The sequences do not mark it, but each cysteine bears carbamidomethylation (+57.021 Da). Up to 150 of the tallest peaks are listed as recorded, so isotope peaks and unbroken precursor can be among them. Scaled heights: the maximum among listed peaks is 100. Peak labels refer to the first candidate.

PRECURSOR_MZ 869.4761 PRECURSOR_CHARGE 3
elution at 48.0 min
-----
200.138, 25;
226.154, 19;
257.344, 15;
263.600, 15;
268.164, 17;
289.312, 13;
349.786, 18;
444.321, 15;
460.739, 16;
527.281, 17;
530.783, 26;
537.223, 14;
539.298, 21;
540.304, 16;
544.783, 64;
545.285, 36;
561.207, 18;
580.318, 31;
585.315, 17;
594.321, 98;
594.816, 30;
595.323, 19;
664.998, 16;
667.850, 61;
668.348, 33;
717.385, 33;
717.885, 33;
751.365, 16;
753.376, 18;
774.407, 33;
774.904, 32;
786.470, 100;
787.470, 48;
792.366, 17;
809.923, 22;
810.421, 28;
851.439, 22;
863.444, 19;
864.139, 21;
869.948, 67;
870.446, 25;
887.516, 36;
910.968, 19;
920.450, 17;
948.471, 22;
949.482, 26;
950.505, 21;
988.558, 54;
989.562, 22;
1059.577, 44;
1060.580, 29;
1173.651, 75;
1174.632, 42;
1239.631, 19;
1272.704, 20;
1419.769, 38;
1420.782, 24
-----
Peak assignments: 444.321 y4, 786.470 y8, 887.516 y9 +T, 988.558 y10 +T, 1173.651 y12 +NA, 1272.704 y13 +V, 1419.769 y14 +F, 226.154 b2 +KP, 863.444 b8, 460.739 b9 2+ +G, 544.783 b11 2+ +PA, 594.321 b12 2+ +V, 667.850 b13 2+ +F, 717.385 b14 2+ +V, 774.407 b15 2+ +N, 809.923 b16 2+ +A, 910.968 b18 2+ +TT, 585.315 b12-H2O 2+, 851.439 b17-H2O 2+, 950.505 b19-H2O 2+, 268.164 int(PVA), 527.281 int(PSGTAL), 545.285 b11 2+ M+1, 668.348 b13 2+ M+1, 717.885 b14 2+ M+1, 774.904 b15 2+ M+1, 787.470 y8 M+1, 810.421 b16 2+ M+1, 989.562 y10 M+1, 1420.782 y14 M+1
First choice: KPVAAVCHGPAVFVNATTPSGTALLK, 90%
Mods: only the fixed ones
Chemical formula: C117H192N32O33S
Calculated monoisotopic mass: 2605.4050 Da
Precursor error: +0.6 ppm
Intensity explained: 63%
Bonds covered: 12 of 25
Protein match: D-lactate dehydratase (ASPBRDRAFT_55425, A0A1L9UKH0)
Protein's organism: Aspergillus brasiliensis
Residues the ladder does not order: K1-P2, V3-H8, P10-A11, P19-T22, A23-K26

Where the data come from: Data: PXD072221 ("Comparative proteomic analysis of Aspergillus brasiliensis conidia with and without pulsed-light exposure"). The sample originates from Aspergillus brasiliensis CBS 101740. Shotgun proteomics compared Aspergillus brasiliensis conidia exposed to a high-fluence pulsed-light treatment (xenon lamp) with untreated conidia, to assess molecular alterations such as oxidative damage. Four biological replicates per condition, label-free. Recorded for this sample: strain: CBS 101740; material: conidia; treatment: pulsed light; dose: 1.24 J/cm2. Proteolysis: trypsin. The experiment used Q Exactive HF as its mass spectrometer.